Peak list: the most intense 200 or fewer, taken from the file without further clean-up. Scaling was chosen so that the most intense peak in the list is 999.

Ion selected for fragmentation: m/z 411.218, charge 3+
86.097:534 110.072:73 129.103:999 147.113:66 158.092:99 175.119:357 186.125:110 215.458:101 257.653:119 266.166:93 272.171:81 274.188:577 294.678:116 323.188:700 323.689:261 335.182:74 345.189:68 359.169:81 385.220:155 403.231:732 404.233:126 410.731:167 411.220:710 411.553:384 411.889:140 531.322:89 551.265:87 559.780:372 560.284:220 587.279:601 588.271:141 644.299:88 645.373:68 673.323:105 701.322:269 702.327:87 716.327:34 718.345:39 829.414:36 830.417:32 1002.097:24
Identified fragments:
y3	403.231
parent+++	411.220
y6++	323.188
b5	587.279
y2	274.188
imm. L/I	86.097
parent+++ isotope	411.553
y10++	559.780
y1	175.119
b7	701.322
y6++ isotope	323.689
y10++ isotope	560.284
b3	385.220
parent+++ 2nd isotope	411.889
y3 isotope	404.233
y4-NH3++	257.653
y5++	294.678
int(GK)	186.125
a7	673.323
y1-NH3	158.092
y4++	266.166
y4	531.322
b6	644.299
y10-NH3++	551.265
b7 isotope	702.327
int(DRS)	359.169
y9+++	335.182
y6	645.373
b8	829.414
b8 isotope	830.417
Best match: LDRSDGGKEVR
Probability: 0.99
Modifications: none; Molecular formula: C49H86N18O19; Theoretical neutral mass: 1230.6317 Da; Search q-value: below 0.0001; Source protein: Ankyrin repeat domain-containing protein 11 (Ankrd11, E9Q4F7); Protein positions: 42-52; Residues whose order the peaks leave open: S4-D5

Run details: Derived from Mus musculus. Digestion protease: trypsin. The spectra come from Q Exactive HF-X, and fragmentation was by HCD.